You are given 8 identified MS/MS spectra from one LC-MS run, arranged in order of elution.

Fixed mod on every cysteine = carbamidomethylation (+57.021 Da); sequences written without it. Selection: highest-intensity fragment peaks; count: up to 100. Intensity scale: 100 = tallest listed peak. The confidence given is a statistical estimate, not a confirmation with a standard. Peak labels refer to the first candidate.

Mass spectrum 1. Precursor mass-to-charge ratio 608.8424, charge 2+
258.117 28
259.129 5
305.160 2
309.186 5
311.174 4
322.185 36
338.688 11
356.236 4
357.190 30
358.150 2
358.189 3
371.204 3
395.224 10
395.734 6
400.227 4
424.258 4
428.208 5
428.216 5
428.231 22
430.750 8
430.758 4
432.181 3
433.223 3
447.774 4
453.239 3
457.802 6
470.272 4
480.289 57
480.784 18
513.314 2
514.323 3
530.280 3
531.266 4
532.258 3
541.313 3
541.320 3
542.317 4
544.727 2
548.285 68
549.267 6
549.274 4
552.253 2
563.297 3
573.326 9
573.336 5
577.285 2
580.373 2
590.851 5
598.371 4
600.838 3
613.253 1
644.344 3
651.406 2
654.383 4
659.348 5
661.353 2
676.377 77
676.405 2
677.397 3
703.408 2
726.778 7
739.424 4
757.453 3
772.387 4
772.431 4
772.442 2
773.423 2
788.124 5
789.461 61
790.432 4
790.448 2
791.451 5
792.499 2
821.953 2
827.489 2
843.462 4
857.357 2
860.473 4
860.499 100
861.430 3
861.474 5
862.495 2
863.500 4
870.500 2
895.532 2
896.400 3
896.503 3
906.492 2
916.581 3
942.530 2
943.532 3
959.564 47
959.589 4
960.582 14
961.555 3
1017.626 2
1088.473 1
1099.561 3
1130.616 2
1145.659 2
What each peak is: y2 +FR at 322.185, y4 +PE at 548.285, y5 +K at 676.377, y5++ at 338.688, y6 +L at 789.461, y7 +A at 860.499, y7++ at 430.750, y8 +V at 959.564, y8++ at 480.289, y9 +W at 1145.659, y9++ at 573.326, b3 +AWV at 357.190, b4 +A at 428.231, b5 +L at 541.313, y2-NH3 at 305.160, y3-H2O at 433.223, y4-H2O at 530.280, y4-NH3 at 531.266, y5-NH3 at 659.348, y6-NH3 at 772.431, y7-NH3 at 843.462, y8-NH3 at 942.530, b6-H2O at 651.406
Rank 1: AWVALKPEFR [very strong]
Modified residues: none
Chemical formula: C59H89N15O13
Precursor error: -5.1 ppm
From protein: Acetyl-coenzyme A synthetase (NEF87_003461, A0ABY6HX68)
Position in protein: 532-541
Order not shown by the fragments: P7-E8, F9-R10

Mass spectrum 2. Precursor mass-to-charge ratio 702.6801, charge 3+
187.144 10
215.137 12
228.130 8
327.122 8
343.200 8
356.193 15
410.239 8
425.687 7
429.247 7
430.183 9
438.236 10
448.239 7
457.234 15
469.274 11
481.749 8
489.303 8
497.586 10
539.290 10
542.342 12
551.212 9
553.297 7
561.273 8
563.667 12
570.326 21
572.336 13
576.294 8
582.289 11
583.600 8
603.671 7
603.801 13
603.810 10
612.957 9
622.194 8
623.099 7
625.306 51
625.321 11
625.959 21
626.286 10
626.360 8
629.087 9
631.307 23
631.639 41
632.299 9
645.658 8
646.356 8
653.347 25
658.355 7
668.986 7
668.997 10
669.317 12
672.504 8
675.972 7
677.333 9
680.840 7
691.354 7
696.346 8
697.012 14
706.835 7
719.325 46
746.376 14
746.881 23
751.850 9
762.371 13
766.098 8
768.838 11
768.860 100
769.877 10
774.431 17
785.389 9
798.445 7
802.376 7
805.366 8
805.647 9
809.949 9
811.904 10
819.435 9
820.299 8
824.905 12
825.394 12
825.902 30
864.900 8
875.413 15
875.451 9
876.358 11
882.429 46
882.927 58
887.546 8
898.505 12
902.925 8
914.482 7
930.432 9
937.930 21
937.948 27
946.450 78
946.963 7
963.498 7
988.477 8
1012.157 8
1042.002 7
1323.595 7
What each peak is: y4 at 489.303, y5 +H at 626.360, y10++ at 582.289, y11 +C at 1323.595, y12++ +N at 719.325, y13++ +V at 768.860, y14++ +I at 825.394, y15++ +N at 882.429, y16++ +Q at 946.450, y16+++ at 631.307, y17+++ +L at 668.997, b2 +TL at 215.137, b3 +Q at 343.200, b4 +N at 457.234, b5 +I at 570.326, y16-NH3++ at 937.930, b5-NH3 at 553.297, b15-NH3++ at 864.900, a2 at 187.144, a4 at 429.247, precursor-NH3+++ at 697.012, LQN internal at 356.193, LQNI internal at 469.274, y16+++ 13C at 631.639, y15++ 13C at 882.927
Rank 1: TLQNIVNCSDSTFHQITK [very strong]
Modified residues: only the fixed ones
Chemical formula: C89H144N26O31S
Precursor error: -1.3 ppm
From protein: Transcription initiation factor IIB (NEF87_001884, A0ABY6HT01)
Position in protein: 330-347
Order not shown by the fragments: S9-F13, Q15-K18

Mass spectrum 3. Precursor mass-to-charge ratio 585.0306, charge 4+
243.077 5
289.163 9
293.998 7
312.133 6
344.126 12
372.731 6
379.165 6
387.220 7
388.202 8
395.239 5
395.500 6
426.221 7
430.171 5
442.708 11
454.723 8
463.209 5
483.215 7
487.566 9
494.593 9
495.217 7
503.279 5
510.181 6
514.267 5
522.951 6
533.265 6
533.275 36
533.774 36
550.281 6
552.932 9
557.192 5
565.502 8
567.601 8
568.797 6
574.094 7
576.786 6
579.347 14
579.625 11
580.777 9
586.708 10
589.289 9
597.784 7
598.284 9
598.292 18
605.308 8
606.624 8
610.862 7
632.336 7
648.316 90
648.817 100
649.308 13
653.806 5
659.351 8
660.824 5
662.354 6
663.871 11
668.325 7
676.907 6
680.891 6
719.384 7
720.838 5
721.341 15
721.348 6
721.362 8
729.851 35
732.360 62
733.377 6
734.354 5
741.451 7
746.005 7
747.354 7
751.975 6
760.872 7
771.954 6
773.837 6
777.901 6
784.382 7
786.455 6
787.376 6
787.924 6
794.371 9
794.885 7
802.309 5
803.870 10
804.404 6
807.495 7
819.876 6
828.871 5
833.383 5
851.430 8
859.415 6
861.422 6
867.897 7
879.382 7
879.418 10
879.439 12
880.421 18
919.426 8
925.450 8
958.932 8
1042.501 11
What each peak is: y6++ at 387.220, y8++ +YE at 533.275, y9++ +E at 597.784, y10++ +T at 648.316, y11++ +Y at 729.851, y13++ +EF at 867.897, b6 at 732.360, b7 +F at 879.418, b8 +Y at 1042.501, y4-NH3 at 514.267, y9-NH3++ at 589.289, y11-H2O++ at 720.838, y11-NH3++ at 721.341, y12-H2O++ at 794.371, b7-H2O at 861.422, b12-H2O++ at 773.837, a7 at 851.430, precursor-NH3++++ at 580.777, y8++ 13C at 533.774, y9++ 13C at 598.284, y10++ 13C at 648.817
Rank 1: KLEMTEFYTEYEIEEARR [strong]
Modified residues: none
Chemical formula: C103H157N25O35S
Precursor error: -2.6 ppm
From protein: Tubulin-like protein CetZ (NEF87_000702, A0ABY6HLN4)
Position in protein: 53-70
Order not shown by the fragments: K1-T5, Y11-E12, I13-R18

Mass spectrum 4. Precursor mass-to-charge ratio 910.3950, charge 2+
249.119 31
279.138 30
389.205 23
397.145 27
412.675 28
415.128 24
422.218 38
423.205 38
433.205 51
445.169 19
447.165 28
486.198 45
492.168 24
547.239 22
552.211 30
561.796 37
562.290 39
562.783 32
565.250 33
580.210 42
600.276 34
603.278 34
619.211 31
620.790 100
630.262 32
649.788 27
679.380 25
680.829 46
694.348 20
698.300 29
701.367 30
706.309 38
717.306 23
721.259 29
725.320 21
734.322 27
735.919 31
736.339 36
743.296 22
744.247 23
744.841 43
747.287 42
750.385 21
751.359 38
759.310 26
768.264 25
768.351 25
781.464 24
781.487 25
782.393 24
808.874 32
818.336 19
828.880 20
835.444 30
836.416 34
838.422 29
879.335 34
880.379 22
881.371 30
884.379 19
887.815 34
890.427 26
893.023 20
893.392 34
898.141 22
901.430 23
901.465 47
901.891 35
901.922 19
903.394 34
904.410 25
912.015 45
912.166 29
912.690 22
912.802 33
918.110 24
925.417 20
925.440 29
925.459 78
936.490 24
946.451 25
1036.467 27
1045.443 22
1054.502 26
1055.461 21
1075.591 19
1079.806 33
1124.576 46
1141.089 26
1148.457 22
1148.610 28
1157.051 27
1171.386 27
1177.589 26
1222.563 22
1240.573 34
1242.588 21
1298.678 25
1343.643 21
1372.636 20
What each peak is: y4 at 422.218, y8 at 838.422, y9 +S at 925.440, y10 +E at 1054.502, y11 +W at 1240.573, y11++ at 620.790, b5 at 580.210, y10-H2O at 1036.467, y11-H2O at 1222.563, y13-NH3++ at 706.309, a2 at 249.119, a5 at 552.211, precursor-NH3++ at 901.891
Rank 1: EFDGMWESSLTDSTSK [strong]
Modified residues: none
Chemical formula: C77H114N18O31S
Precursor error: +7.5 ppm
From protein: phosphoenolpyruvate mutase (NEF87_004219, A0ABY6HWM8)
Position in protein: 185-200
Order not shown by the fragments: E1-M5, S9-D12, S13-K16

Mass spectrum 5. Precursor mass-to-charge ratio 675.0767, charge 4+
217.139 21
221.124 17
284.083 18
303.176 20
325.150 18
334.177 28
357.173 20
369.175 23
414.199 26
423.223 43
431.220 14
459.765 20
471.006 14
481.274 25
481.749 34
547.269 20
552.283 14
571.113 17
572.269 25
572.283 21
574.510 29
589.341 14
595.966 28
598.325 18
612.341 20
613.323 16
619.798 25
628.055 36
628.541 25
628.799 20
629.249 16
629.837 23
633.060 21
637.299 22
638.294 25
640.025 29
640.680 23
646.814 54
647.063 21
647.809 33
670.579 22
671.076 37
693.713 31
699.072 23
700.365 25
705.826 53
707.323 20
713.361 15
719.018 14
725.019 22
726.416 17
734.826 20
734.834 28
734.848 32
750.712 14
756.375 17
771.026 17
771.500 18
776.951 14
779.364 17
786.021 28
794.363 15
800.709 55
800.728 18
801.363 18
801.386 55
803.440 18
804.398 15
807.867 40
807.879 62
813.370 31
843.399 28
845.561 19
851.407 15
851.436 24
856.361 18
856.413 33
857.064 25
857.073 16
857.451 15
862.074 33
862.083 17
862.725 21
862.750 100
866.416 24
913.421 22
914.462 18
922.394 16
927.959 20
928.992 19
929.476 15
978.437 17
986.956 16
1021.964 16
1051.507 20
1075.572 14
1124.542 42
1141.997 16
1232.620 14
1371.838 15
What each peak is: y3 +FEK at 423.223, y10++ at 637.299, y11++ +H at 705.826, y13++ +FG at 807.867, y22+++ at 862.074, b4 at 414.199, b6 +LA at 598.325, b7 +K at 726.416, y9-H2O at 1124.542, y15-NH3++ at 913.421, precursor-H2O++++ at 670.579
Rank 1: LGQDLAKEEVFGHMETAFRDFEK [strong]
Modified residues: none
Chemical formula: C120H181N31O38S
Precursor error: -4.7 ppm
From protein: Pyruvate synthase subunit PorA (NEF87_002874, A0ABY6HVV1)
Position in protein: 232-254
Order not shown by the fragments: G2-D4, L5-A6, E8-V10, F11-G12, M14-D20, F21-K23

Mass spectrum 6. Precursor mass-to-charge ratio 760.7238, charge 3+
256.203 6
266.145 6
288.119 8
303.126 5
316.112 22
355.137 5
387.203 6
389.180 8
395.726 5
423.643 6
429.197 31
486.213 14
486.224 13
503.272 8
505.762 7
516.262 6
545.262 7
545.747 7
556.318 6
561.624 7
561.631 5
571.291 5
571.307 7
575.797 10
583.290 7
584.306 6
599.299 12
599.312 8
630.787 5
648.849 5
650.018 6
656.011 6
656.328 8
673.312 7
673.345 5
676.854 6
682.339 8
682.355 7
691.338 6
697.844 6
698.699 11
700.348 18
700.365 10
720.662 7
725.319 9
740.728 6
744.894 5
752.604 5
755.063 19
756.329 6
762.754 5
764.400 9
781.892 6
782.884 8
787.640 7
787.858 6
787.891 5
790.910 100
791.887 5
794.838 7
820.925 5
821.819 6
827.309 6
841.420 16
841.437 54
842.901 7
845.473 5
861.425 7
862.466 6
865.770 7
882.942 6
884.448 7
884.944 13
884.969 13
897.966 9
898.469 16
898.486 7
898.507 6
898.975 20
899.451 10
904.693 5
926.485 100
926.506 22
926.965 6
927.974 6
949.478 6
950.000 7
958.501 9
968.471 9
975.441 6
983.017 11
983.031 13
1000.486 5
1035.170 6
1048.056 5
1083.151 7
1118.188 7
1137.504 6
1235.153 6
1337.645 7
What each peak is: y7 at 673.345, y10 +SHA at 968.471, y14++ at 676.854, y16++ +PM at 790.910, y17++ +T at 841.437, y18++ +L at 897.966, y19++ +G at 926.485, y20++ +L at 983.031, y21+++ +E at 698.699, b3 +ADE at 316.112, b4 +L at 429.197, b5 +G at 486.224, b6 +L at 599.299, b7 +T at 700.348, y7-NH3 at 656.328, y16-H2O++ at 781.892, b7-H2O at 682.339, a3 at 288.119, a6 at 571.307, y18++ 13C at 898.469, y18++ 13C2 at 898.975
Rank 1: ADELGLTPMATIVSHASAGVDPK [strong]
Modified residues: none
Chemical formula: C98H162N26O34S
Precursor error: +1.2 ppm
From protein: 3-ketoacyl-CoA thiolase (NEF87_002392, A0ABY6HTA3)
Position in protein: 265-287
Order not shown by the fragments: A1-D2, P8-M9, A10-V13, S14-A16, S17-K23

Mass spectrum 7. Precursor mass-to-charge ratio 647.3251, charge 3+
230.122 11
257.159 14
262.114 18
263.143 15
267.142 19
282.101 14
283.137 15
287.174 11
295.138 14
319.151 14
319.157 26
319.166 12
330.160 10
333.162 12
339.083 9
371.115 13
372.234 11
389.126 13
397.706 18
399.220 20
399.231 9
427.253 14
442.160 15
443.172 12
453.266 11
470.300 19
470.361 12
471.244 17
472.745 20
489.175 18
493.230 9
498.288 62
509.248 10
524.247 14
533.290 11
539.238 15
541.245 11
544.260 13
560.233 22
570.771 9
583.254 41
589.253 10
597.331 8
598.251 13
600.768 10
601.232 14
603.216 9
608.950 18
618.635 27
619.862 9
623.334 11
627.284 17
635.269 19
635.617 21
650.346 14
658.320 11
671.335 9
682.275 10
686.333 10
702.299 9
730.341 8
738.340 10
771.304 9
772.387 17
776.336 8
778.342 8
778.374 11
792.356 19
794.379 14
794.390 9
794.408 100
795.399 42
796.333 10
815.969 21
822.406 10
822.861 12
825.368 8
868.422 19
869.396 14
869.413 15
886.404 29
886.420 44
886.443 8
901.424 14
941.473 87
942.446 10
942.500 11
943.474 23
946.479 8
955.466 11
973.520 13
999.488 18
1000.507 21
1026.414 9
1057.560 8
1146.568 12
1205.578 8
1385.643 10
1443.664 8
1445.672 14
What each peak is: y3 +GDK at 319.157, y5 +TI at 533.290, y7 +FN at 794.408, y7++ at 397.706, y8 +F at 941.473, y8++ at 471.244, y12 at 1385.643, b4 at 399.220, b5 +V at 498.288, b9 at 886.420, b10 +I at 999.488, b11 +F at 1146.568, y16-H2O++ at 869.413, GDTD internal at 389.126, IDVV internal at 427.253
Rank 1: AIDVVGDTDIFFNTIGDK [strong]
Modified residues: none
Chemical formula: C87H134N20O30
Precursor error: -2.1 ppm
From protein: Tubulin-like protein CetZ (NEF87_000710, A0ABY6HLN7)
Position in protein: 38-55
Order not shown by the fragments: A1-V4, D7-D9, F12-N13, T14-I15, G16-K18

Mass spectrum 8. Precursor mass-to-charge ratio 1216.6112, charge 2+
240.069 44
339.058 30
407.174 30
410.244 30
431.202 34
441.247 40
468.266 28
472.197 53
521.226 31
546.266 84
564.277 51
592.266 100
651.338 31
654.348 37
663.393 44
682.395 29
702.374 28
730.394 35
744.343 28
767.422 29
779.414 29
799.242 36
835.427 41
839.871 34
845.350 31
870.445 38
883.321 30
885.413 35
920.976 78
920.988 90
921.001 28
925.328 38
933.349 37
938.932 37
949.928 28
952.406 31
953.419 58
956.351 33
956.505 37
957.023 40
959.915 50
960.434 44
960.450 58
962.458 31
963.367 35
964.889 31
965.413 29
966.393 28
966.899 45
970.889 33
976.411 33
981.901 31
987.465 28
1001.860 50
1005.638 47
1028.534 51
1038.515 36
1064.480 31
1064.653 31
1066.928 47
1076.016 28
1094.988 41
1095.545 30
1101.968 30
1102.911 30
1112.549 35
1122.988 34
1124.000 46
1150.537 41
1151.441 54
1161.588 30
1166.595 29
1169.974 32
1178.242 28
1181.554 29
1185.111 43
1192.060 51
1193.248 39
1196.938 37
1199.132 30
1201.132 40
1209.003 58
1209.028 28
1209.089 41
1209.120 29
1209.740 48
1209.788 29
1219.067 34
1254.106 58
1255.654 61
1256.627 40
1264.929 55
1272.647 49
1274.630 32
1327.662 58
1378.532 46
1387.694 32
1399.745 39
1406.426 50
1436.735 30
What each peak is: y5 at 546.266, y8 +WDI at 960.450, y17++ at 920.976, y18++ +A at 956.505, b4 at 521.226, b5 +A at 592.266, b9 at 987.465, b12 +ATL at 1272.647, y11-H2O at 1255.654, y11-NH3 at 1256.627, y15-NH3++ at 835.427
Rank 1: EVEYAPGQIATLSIWDIGGQER [strong]
Modified residues: none
Chemical formula: C108H166N28O36
Precursor error: +2.4 ppm
From protein: GTP-binding protein (NEF87_004396, A0ABY6HXM2)
Position in protein: 46-67
Order not shown by the fragments: E1-Y4, P6-I9, A10-L12, S13-I14, W15-I17, G18-R22

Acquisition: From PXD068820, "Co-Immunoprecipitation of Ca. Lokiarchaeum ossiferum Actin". Origin (species): Candidatus Lokiarchaeum ossiferum. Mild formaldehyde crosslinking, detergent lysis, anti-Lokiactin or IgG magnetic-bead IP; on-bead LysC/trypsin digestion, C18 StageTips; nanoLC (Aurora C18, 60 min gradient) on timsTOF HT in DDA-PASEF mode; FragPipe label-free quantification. Recorded for this sample: material: formaldehyde-crosslinked cell lysate; treatment: anti-Lokiactin antibody pull-down; extract: immunoprecipitation, on-bead digest. Proteins were subjected to digestion with trypsin. The experiment used timsTOF HT as its mass spectrometer.